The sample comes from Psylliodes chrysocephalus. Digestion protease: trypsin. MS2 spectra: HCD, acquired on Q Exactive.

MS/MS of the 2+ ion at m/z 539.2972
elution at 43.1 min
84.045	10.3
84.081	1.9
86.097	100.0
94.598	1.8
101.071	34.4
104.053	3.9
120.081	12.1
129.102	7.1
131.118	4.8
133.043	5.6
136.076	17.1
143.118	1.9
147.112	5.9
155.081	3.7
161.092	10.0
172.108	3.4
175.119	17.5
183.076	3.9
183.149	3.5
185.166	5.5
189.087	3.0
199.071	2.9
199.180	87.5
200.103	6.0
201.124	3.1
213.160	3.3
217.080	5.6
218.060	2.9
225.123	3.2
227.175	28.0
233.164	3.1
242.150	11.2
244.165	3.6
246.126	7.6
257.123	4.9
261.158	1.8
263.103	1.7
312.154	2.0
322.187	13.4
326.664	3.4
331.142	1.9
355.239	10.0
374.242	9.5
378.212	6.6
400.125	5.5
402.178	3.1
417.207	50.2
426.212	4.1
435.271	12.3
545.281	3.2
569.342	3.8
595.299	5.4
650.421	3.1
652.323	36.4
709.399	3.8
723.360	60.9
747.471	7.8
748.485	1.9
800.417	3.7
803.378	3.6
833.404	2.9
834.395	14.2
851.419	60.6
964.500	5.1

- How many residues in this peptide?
  9 residues in total.

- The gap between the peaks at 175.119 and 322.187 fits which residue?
  Delta = 147.068; match: phenylalanine (F) (residue mass 147.068).

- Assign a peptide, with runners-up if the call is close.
  1. LLQAGC(+57.02)LFR - 0.99

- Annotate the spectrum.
  - imm L/I, 86.097
- a2, 199.180
- y6, 723.360
- y7, 851.419
- y5, 652.323
- imm Q, 101.071
- b2, 227.175
- y1, 175.119
- y7-NH3, 834.395
- y2, 322.187
- y3, 435.271
- imm F, 120.081
- internal-LQ, 242.150
- imm Q-NH3, 84.045
- internal-QA, 200.103
- imm C(cam), 133.043
- y4, 595.299
- y8, 964.500
- internal-QAG, 257.123
- y7++, 426.212
- internal-QA-CO, 172.108
- y5++, 326.664
- internal-AGC(+57.02)L, 402.178
- internal-LF-CO, 233.164
- internal-GC(+57.02), 218.060
- internal-GC(+57.02)L, 331.142
- internal-LF, 261.158

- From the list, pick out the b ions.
  b2.

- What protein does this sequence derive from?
  Cellulase (PSYICH_LOCUS15032, A0A9P0DDW4), residues 196 to 204.

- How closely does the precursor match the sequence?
  Error -0.2 ppm vs. calculated m/z 539.2973.